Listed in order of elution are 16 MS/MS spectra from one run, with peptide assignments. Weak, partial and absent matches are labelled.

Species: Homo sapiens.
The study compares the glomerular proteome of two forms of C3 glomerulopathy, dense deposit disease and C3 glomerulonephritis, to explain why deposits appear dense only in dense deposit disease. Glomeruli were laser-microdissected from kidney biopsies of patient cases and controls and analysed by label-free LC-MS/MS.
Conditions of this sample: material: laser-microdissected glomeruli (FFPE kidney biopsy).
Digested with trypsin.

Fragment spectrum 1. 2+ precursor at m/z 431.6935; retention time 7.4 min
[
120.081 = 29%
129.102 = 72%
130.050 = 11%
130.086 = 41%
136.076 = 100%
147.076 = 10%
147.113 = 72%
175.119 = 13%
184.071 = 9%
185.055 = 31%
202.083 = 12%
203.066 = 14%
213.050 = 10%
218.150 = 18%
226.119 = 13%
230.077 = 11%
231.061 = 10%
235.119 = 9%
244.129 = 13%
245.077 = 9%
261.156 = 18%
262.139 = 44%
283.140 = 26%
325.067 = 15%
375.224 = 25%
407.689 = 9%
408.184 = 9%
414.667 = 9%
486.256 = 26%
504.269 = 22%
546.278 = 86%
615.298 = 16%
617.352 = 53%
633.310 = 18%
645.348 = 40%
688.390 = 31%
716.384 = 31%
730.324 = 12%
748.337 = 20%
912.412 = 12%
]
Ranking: {"NDEELN(+0.98)K": "98%"}
Theoretical neutral mass: 861.3716 Da | Backbone bonds with an ion: 6 of 6 | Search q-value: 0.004 | Neutral mass: 861.372 Da | Order not shown by the fragments: none
Fragment matches:
ion	m/z
y(1)-H2O	129.102
y(1)-NH3	130.086
y(1)	147.113
a(2)	202.083
b(2)-NH3	213.050
b(2)	230.077
y(2)-H2O	244.129
y(2)	262.139
y(3)	375.224
y(4)-H2O	486.256
y(4)	504.269
y(5)-H2O	615.298
y(5)	633.310
y(6)-H2O	730.324
y(6)	748.337

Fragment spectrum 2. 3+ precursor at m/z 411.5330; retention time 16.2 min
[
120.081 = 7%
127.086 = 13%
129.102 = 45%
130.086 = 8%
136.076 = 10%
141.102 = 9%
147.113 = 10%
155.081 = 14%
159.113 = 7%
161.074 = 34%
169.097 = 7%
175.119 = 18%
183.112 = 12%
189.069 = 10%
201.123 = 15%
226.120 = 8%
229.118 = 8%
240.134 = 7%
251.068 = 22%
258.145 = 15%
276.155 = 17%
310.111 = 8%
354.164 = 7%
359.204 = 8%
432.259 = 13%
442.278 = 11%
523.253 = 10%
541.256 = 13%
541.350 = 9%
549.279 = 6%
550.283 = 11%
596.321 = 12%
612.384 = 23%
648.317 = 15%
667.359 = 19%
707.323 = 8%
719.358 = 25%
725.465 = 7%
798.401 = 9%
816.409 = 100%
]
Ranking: {"GMLDPAEKDEK": "99%"}
Theoretical neutral mass: 1231.5755 Da | Backbone bonds with an ion: 6 of 10 | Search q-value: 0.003 | Species: Homo sapiens | Neutral mass: 1231.577 Da | Order not shown by the fragments: G1-M2, L3-D4, E7-D9
Fragment matches:
ion	m/z
y(1)-H2O	129.102
y(1)-NH3	130.086
y(1)	147.113
a(2)	161.074
b(2)	189.069
y(2)-H2O	258.145
y(2)	276.155
y(5)	648.317
y(6)	719.358
y(7)-H2O	798.401
y(7)	816.409

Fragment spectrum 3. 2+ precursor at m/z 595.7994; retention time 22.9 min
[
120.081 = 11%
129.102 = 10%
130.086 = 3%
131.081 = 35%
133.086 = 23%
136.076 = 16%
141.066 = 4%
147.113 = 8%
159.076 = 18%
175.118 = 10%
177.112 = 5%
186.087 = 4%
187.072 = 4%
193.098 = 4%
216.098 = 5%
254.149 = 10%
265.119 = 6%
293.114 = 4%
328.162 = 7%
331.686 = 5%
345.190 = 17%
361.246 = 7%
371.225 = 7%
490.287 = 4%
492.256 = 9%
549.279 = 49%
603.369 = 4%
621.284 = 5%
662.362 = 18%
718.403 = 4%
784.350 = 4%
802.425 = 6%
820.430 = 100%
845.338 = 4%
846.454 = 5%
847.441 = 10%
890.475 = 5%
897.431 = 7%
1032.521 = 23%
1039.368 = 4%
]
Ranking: {"SAGQEN(+0.98)LETLK": "95%"}
Theoretical neutral mass: 1189.5826 Da | Backbone bonds with an ion: 8 of 10 | Species: Homo sapiens | Neutral mass: 1189.584 Da | Order not shown by the fragments: S1-A2, T9-L10
Fragment matches:
ion	m/z
y(1)-H2O	129.102
y(1)-NH3	130.086
a(2)	131.081
b(2)-H2O	141.066
y(1)	147.113
b(2)	159.076
b(3)	216.098
y(3)	361.246
y(4)	490.287
y(5)	603.369
y(6)	718.403
y(7)	847.441
y(9)	1032.521

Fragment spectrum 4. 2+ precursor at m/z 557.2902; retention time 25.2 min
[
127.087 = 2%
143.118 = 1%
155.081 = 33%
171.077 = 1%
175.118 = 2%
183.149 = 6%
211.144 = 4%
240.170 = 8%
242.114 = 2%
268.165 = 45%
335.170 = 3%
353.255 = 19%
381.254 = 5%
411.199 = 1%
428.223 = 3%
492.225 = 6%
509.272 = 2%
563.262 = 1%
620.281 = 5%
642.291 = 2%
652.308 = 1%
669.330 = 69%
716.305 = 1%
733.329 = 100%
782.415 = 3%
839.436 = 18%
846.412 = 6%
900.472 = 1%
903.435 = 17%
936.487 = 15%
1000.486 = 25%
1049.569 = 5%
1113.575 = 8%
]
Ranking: {"IPGLP(+15.99)GAP(+15.99)GM(+15.99)R": "75%"}
Neutral mass: 1112.566 Da
Fragment matches:
ion	m/z
internal-PG-CO	127.087
internal-PG	155.081
internal-P(+15.99)G	171.077
y(1)	175.118
a(2)	183.149
b(2)	211.144
a(3)	240.170
internal-P(+15.99)GA	242.114
b(3)	268.165
a(4)	353.255
b(4)	381.254
y(4)-CH4SO	428.223
y(4)	492.225
internal-PGLP(+15.99)GA	509.272
y(5)	563.262
y(6)	620.281
y(7)-CH4SO	669.330
y(7)-NH3	716.305
y(7)	733.329
y(8)-CH4SO	782.415
y(9)-CH4SO	839.436
y(8)	846.412
y(9)	903.435
y(10)-CH4SO	936.487
y(10)	1000.486
parent	1113.575

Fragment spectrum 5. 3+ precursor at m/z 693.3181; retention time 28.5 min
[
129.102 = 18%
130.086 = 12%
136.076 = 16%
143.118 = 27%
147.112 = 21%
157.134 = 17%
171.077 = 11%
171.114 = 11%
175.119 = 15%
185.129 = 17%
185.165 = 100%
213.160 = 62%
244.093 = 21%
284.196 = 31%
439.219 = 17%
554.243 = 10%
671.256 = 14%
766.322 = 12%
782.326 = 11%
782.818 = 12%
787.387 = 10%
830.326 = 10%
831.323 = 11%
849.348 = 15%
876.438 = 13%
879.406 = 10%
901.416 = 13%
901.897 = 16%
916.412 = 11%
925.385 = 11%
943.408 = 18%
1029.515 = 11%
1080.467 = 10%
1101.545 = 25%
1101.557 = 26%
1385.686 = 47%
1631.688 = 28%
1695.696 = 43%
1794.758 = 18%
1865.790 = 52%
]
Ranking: {"VLAVN(+0.98)QENEHLM(+15.99)EDYEK": "40%", "VLAVNQEN(+0.98)EHLM(+15.99)EDYEK": "30%", "VLAVNQ(+0.98)ENEHLM(+15.99)EDYEK": "25%"}
Species: Homo sapiens | Neutral mass: 2076.932 Da
Fragment matches, taking the likeliest candidate:
ion	m/z
y(1)-H2O	129.102
y(1)-NH3	130.086
Imm-Y	136.076
internal-AV-CO	143.118
y(1)	147.112
internal-LA-CO	157.134
internal-AV	171.114
internal-LA	185.129
a(2)	185.165
b(2)	213.160
internal-N(+0.98)Q	244.093
b(3)	284.196
y(3)	439.219
y(4)	554.243
y(6)-CH4SO	766.322
y(12)-NH3 2+	782.326
y(6)	830.326
y(6) isotope	831.323
y(7)-CH4SO	879.406
b(15) 2+	901.897
y(7)-H2O	925.385
y(7)	943.408
y(8)	1080.467
y(13)-CH4SO	1631.688
y(13)	1695.696
y(14)	1794.758
y(15)	1865.790

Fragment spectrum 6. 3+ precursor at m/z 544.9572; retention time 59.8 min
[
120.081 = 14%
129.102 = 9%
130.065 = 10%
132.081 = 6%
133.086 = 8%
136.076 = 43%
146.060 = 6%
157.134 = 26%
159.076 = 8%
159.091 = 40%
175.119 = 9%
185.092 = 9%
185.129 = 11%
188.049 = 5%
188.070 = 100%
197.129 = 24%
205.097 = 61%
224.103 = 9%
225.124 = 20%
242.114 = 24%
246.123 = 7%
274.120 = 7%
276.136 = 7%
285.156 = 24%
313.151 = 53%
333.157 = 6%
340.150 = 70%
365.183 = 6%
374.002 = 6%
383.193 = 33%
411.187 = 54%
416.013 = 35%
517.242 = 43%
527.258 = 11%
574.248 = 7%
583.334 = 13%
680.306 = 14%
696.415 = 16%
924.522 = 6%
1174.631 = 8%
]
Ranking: {"ALSWSYDILTGHIR selected as M+1": "85%"}
Theoretical neutral mass: 1630.8467 Da | Backbone bonds with an ion: 6 of 13 | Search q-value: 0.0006 | Species: Homo sapiens | Neutral mass: 1631.850 Da (M+1 peak) | Order not shown by the fragments: A1-L2, S3-W4, S5-Y6, D7-I8, T10-I13
Fragment matches:
ion	m/z
Imm-Y	136.076
a(2)	157.134
Imm-W	159.091
y(1)	175.119
b(2)	185.129
b(5)-H2O	527.258
y(5)	583.334
y(6)	696.415
y(8)	924.522
y(10)	1174.631

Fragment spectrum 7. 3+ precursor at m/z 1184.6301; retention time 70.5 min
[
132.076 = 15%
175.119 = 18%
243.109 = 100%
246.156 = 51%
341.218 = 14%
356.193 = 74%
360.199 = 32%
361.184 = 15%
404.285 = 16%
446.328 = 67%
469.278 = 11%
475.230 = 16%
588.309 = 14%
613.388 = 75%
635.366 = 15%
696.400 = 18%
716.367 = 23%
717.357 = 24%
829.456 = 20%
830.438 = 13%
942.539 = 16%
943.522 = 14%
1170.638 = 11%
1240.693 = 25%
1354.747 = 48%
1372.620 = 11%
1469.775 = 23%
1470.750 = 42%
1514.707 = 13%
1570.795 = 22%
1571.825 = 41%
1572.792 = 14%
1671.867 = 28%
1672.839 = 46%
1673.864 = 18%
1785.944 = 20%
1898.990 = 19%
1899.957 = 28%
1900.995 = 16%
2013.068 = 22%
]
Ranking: {"GAGAMPGLPPSLQGAAGTLAQAANFLNMLLQANDIR selected as M+2": "50%"}
Neutral mass: 3550.868 Da (M+2 peak)
Fragment matches:
ion	m/z
y(1)	175.119
y(5)	588.309
y(6)	716.367
y(7)	829.456
y(8)	942.539
y(33)-H2O 2+	1673.864
b(22)-H2O	1899.957

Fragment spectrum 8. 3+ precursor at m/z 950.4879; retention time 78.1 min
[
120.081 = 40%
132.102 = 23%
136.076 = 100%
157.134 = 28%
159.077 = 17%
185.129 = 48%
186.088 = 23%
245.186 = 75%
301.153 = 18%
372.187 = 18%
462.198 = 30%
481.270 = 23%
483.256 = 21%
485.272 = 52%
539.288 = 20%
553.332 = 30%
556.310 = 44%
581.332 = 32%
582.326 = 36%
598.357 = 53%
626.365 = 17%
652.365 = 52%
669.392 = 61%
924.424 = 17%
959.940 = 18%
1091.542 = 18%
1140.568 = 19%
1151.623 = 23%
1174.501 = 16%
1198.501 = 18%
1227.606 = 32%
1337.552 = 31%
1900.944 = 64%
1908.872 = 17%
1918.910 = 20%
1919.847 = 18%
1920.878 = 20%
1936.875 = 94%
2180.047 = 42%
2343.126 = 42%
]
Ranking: {"LALSNVAPLTGNVYSGFGFHSAQDSALL": "60%"}
Neutral mass: 2848.442 Da
Fragment matches:
ion	m/z
Imm-F	120.081
y(1)	132.102
Imm-Y	136.076
a(2)	157.134
internal-TG	159.077
b(2)	185.129
y(2)	245.186
internal-SNV	301.153
internal-SNVA	372.187
internal-PLTGN	483.256
b(6)-NH3	581.332
internal-PLTGNV	582.326
b(6)	598.357
b(7)-NH3	652.365
b(7)	669.392

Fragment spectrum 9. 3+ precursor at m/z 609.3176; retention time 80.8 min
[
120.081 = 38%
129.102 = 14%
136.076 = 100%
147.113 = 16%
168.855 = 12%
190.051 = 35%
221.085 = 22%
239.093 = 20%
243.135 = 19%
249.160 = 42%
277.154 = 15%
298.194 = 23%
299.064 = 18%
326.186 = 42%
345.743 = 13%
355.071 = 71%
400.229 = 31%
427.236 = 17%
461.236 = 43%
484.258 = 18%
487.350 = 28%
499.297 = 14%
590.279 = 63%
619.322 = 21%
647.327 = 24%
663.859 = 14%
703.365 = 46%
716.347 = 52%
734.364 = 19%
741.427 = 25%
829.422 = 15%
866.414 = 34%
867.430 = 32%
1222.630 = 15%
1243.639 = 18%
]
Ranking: {"(+26.02)-LWTGYSLLYLEGQEK": "90%"}
Theoretical neutral mass: 1824.9298 Da | Backbone bonds with an ion: 10 of 14 | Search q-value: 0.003 | Species: Homo sapiens | Neutral mass: 1824.931 Da | Order not shown by the fragments: L1-W2, G12-E14
Fragment matches:
ion	m/z
y(1)-H2O	129.102
Imm-Y	136.076
y(1)	147.113
internal-LE	243.135
internal-LY-CO	249.160
internal-LY	277.154
a(2)	298.194
b(2)	326.186
b(3)	427.236
y(4)	461.236
b(4)	484.258
y(5)	590.279
a(5)	619.322
b(5)	647.327
y(6)	703.365
b(6)-H2O	716.347
b(6)	734.364
b(7)-H2O	829.422
y(7)	866.414

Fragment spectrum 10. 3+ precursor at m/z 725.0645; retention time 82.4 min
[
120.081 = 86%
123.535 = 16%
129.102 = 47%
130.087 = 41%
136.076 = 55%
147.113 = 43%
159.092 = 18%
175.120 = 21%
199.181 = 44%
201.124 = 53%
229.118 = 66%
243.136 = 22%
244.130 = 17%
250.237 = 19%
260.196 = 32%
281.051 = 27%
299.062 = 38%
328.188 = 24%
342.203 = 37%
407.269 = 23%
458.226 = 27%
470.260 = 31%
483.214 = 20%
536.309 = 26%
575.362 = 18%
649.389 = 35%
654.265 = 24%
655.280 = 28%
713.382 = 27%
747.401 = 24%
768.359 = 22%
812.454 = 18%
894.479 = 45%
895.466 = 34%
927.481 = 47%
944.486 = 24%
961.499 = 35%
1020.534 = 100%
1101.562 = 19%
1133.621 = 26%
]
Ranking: {"VELQSK(+27.99)VDLLNQEIEFLK": "90%"}
Theoretical neutral mass: 2172.1678 Da | Backbone bonds with an ion: 13 of 17 | Species: Homo sapiens | Neutral mass: 2172.172 Da | Order not shown by the fragments: V1-E2, S5-K6, N11-E13
Fragment matches:
ion	m/z
Imm-F	120.081
y(1)-H2O	129.102
y(1)-NH3	130.087
y(1)	147.113
a(2)	201.124
b(2)	229.118
internal-EL	243.136
internal-SK(+27.99)	244.130
y(2)	260.196
internal-VDL	328.188
b(3)	342.203
y(3)	407.269
internal-ELQS	458.226
b(4)	470.260
y(4)	536.309
y(5)	649.389
b(6)	713.382
b(7)	812.454
b(8)	927.481
y(8)	1020.534
y(9)	1133.621

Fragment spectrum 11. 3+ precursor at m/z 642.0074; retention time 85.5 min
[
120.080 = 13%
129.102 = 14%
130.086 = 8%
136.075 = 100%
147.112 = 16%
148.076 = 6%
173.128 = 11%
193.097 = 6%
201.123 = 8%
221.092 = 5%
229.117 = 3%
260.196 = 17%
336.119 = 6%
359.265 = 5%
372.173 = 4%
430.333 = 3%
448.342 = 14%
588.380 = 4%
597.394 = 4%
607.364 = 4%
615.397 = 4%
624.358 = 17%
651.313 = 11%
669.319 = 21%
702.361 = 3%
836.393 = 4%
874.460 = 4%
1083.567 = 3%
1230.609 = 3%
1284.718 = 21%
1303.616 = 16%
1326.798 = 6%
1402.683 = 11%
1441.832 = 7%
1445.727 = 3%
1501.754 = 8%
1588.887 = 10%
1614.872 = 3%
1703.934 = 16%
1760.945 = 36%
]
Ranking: {"YGN(+0.98)FDILRDELEVVLK": "99%"}
Theoretical neutral mass: 1922.9989 Da | Backbone bonds with an ion: 10 of 15 | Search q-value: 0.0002 | Species: Homo sapiens | Neutral mass: 1923.000 Da | Order not shown by the fragments: L7-L11, E12-V13
Fragment matches:
ion	m/z
Imm-F	120.080
y(1)-H2O	129.102
y(1)-NH3	130.086
Imm-Y	136.075
y(1)	147.112
a(2)	193.097
internal-DI-CO	201.123
b(2)	221.092
internal-DI	229.117
y(2)	260.196
b(3)	336.119
y(3)	359.265
internal-ELE	372.173
y(10) 2+	607.364
b(11) 2+	669.319
y(11)	1326.798
y(12)	1441.832
y(13)	1588.887
y(14)	1703.934
y(15)	1760.945

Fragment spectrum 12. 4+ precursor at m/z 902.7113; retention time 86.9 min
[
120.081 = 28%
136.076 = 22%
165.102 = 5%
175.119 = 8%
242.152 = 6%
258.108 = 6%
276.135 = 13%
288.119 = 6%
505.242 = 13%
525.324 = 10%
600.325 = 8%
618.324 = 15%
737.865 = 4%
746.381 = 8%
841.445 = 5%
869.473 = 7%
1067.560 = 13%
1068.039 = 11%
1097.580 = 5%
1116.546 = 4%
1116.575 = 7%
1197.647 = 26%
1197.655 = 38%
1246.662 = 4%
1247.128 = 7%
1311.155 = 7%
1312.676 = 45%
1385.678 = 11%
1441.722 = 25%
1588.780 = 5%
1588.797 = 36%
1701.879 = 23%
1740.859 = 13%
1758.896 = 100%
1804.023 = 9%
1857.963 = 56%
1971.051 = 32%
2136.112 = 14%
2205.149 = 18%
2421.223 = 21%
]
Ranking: {"FQSAAIGALQEASEAYLVGLFEDTNLC(+57.02)AIHAK(+14.02)R": "85%"}
Theoretical neutral mass: 3606.8141 Da | Backbone bonds with an ion: 20 of 32 | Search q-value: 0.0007 | Species: Homo sapiens | Neutral mass: 3606.816 Da | Order not shown by the fragments: F1-Q2, S3-A5, G7-A8, L9-Q10, S13-E14, T24-L26, C27-I29, H30-K32
Fragment matches:
ion	m/z
Imm-F	120.081
Imm-Y	136.076
y(1)	175.119
internal-LQ	242.152
internal-QE	258.108
b(2)	276.135
internal-EAS	288.119
b(5)	505.242
y(4)	525.324
b(6)	618.324
b(8)	746.381
y(7)	869.473
y(18) 2+	1067.560
b(11)	1116.575
y(10)	1197.655
y(23) 2+	1311.155
y(11)	1312.676
b(14)-H2O	1385.678
y(12)	1441.722
y(13)	1588.797
y(14)	1701.879
y(15)	1758.896
y(16)	1857.963
y(17)	1971.051
y(19)	2205.149
y(21)	2421.223

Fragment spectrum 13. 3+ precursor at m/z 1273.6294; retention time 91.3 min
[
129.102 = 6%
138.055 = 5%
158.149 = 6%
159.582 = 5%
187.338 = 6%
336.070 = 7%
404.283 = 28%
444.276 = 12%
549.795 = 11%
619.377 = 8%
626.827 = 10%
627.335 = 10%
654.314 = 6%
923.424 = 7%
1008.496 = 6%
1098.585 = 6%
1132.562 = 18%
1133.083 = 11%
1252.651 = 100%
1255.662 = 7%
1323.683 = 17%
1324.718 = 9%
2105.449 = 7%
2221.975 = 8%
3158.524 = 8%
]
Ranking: {"LGQDALLDLSFAYM(+15.99)PPTSEAASSLAPGPPPFGLEWR selected as M+1": "50%", "LGQ(+0.98)DALLDLSFAYM(+15.99)PPTSEAASSLAPGPPPFGLEWR": "10%"}
Neutral mass: 3817.866 Da (M+1 peak)
Fragment matches, taking the likeliest candidate:
ion	m/z
y(9) 2+	549.795
y(11) 2+	626.827
y(9)	1098.585
y(22) 2+	1132.562
y(11)	1252.651
y(12)	1323.683
b(31)	3158.524

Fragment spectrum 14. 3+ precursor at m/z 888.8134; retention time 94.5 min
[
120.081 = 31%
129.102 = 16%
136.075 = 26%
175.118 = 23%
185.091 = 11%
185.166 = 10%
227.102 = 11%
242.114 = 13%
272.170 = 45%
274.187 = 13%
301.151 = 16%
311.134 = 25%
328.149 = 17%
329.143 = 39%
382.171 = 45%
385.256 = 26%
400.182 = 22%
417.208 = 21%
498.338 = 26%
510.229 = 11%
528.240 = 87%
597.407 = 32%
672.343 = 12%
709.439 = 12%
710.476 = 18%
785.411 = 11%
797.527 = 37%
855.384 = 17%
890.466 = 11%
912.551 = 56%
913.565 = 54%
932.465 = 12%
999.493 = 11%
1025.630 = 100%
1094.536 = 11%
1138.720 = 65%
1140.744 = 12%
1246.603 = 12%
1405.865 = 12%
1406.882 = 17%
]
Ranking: {"(+26.02)-TGGSAQPETPYSGPGLLIDSLVLLPR": "90%"}
Theoretical neutral mass: 2663.4170 Da | Backbone bonds with an ion: 16 of 25 | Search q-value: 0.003 | Species: Homo sapiens | Neutral mass: 2663.418 Da | Order not shown by the fragments: T1-G2, P7-T9, P10-G13, P14-L16, S20-L21
Fragment matches:
ion	m/z
Imm-Y	136.075
y(1)	175.118
b(2)	185.091
internal-PE	227.102
b(3)	242.114
y(2)	272.170
a(4)	301.151
b(4)-H2O	311.134
internal-PET	328.149
b(4)	329.143
b(5)-H2O	382.171
y(3)	385.256
b(5)	400.182
y(4)	498.338
b(6)-H2O	510.229
b(6)	528.240
y(5)	597.407
y(7)	797.527
b(9)	855.384
y(8)	912.551
y(9)	1025.630
y(10)	1138.720
y(13)	1405.865

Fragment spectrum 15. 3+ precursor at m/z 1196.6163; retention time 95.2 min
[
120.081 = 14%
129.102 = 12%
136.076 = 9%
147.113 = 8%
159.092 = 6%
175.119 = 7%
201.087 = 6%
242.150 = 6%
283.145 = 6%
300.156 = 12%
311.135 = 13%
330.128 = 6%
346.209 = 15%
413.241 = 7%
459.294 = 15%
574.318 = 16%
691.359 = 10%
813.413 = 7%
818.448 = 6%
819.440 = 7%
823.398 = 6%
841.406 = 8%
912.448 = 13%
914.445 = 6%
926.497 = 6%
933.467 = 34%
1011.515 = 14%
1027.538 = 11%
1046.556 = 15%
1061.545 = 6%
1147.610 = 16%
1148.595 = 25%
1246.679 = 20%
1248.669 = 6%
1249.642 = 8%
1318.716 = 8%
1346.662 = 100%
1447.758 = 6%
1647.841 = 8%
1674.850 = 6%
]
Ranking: {"IDALLDWVTSVGSSGGQLLTNLPGMEQLSGASLEK selected as M+1": "90%"}
Theoretical neutral mass: 3585.8236 Da | Backbone bonds with an ion: 9 of 34 | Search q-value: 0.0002 | Species: Homo sapiens | Neutral mass: 3586.827 Da (M+1 peak) | Order not shown by the fragments: I1-A3, L5-V8, S10-L19, T20-L22, P23-M25, E26-L28, S29-E34
Fragment matches:
ion	m/z
y(1)-H2O	129.102
y(1)	147.113
Imm-W	159.092
b(3)	300.156
b(4)	413.241
y(7)	691.359
b(8)	926.497
b(9)	1027.538
y(10)	1061.545
y(13)	1346.662
y(16)	1674.850

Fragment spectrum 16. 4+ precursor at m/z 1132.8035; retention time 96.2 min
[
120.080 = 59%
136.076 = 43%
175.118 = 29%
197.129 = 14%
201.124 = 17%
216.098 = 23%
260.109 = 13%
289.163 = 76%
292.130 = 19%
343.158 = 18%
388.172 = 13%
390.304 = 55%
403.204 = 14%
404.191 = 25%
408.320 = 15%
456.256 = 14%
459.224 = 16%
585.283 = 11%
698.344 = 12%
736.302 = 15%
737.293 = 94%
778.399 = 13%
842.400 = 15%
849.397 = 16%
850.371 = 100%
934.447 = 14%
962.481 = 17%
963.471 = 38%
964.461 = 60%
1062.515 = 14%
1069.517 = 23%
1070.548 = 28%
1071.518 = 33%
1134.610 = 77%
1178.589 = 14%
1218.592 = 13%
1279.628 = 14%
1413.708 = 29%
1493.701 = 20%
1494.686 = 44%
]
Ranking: {"LDNLQQEIDFLTALYQAELSQMQTQISETNVILSMDN(+0.98)NR": "80%", "LDNLQQEIDFLTALYQAELSQMQTQISETNVILSMDNN(+0.98)R": "5%"}
Species: Homo sapiens | Neutral mass: 4527.185 Da
Fragment matches, taking the likeliest candidate:
ion	m/z
Imm-F	120.080
Imm-Y	136.076
y(1)	175.118
a(2)	201.124
internal-SQ	216.098
y(4) 2+	260.109
y(2)	289.163
internal-YQ	292.130
b(3)	343.158
y(3)	404.191
y(6)	737.293
y(7)	850.371
y(8)	963.471
y(9)	1062.515
b(9)	1069.517
b(12)-NH3	1413.708
y(13)	1493.701